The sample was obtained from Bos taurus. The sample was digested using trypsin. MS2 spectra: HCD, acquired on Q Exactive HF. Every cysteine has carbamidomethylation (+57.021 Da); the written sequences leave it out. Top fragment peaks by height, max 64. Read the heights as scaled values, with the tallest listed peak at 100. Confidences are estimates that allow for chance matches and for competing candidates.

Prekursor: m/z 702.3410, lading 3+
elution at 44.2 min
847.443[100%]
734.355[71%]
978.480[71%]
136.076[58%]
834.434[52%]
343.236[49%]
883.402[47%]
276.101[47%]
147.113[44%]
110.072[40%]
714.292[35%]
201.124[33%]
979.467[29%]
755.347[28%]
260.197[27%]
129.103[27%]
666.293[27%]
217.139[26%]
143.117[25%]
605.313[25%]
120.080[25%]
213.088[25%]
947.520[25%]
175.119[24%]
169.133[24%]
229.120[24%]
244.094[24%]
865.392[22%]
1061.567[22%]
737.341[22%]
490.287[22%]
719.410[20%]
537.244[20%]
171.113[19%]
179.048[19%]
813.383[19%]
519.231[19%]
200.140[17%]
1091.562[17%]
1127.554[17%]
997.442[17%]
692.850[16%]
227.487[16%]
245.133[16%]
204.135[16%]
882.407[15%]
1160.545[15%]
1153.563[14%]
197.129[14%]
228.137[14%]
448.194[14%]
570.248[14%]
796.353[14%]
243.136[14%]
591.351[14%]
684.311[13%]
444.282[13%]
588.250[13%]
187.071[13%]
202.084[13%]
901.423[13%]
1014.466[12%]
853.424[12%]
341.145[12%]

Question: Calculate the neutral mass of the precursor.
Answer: Multiplying (m/z − 1.00728) by 3 gives a neutral mass of 2104.001 Da.

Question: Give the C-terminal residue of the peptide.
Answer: Lysine, written K.

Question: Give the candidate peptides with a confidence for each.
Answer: VENQENVSNLMIEDTELK, 99%

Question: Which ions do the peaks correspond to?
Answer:
| m/z | ion |
|---|---|
| 147.113 | y1 |
| 260.197 | y2 |
| 490.287 | y4 |
| 605.313 | y5 |
| 734.355 | y6 |
| 847.443 | y7 |
| 978.480 | y8 |
| 1091.562 | y9 |
| 229.120 | b2 |
| 813.383 | b7 |
| 1014.466 | b9 |
| 129.103 | y1-H2O |
| 796.353 | b7-NH3 |
| 882.407 | b8-H2O |
| 201.124 | a2 |
Looks chimeric with: EGAAHAFAQYNLDQFTPVK/3 at m/z 703.01, with b2 187.071, y3 343.236, y4 444.282, b6 537.244, y5 591.351, b7 684.311, y6 719.410, b8 755.347, y7 834.434, b9 883.402, y8 947.520, y9 1061.567